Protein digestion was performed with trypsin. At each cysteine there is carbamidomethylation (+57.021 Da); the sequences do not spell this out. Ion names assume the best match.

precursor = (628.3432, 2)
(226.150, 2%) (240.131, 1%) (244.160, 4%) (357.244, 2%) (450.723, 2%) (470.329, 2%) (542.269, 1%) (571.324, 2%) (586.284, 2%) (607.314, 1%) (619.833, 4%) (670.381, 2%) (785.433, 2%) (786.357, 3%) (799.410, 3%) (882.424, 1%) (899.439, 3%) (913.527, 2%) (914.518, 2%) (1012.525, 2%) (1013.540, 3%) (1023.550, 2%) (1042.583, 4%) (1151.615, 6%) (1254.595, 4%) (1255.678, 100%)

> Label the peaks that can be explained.
y2 at 244.160, y3 at 357.244, y4 at 470.329, y10^2 at 571.324, b5 at 586.284, precursor-NH3^2 at 619.833, y7 at 785.433, b7 at 786.357, b8-NH3 at 882.424, b8 at 899.439, y8 at 913.527, b9 at 1012.525, precursor at 1255.678

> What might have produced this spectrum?
- NVEKDAELLPK: 0.99

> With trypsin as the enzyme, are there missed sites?
It contains 1, located after K4.